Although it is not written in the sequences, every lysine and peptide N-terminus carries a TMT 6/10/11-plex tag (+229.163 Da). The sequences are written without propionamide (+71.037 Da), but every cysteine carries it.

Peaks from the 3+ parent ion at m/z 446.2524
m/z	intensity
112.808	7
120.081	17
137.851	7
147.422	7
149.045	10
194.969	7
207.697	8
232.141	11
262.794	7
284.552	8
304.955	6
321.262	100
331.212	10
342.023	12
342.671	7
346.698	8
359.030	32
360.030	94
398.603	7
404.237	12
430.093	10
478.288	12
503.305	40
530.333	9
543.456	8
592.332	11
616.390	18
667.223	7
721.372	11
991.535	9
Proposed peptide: SSVLENFVGR
Estimated confidence: very high
Competing matches: n/a
PTMs: only the fixed ones | Elemental formula: C56[13C]4H98N15[15N]O18 | Precursor mass error: +0.3 ppm | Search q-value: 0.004 | Order not shown by the fragments: S1-S2, G9-R10
Peak assignments: [(232.141, "y2"), (331.212, "y3"), (478.288, "y4"), (592.332, "y5"), (721.372, "y6"), (404.237, "b2"), (503.305, "b3"), (616.390, "b4"), (120.081, "imm(F)")]

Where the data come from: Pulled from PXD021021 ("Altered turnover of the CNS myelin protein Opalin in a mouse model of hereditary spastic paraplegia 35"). Sample from Mus musculus. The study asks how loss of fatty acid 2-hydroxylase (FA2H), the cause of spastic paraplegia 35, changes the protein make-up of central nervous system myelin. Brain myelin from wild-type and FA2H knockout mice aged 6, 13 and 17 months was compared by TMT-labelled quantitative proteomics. Recorded for this sample: material: brain myelin; mixed conditions: wild type and FA2H knockout at 6, 13 and 17 months. The peptides come from proteins digested with trypsin. The data come from LTQ Orbitrap Velos. Where isotope peaks gave a fragment's charge, it was converted to its singly charged m/z.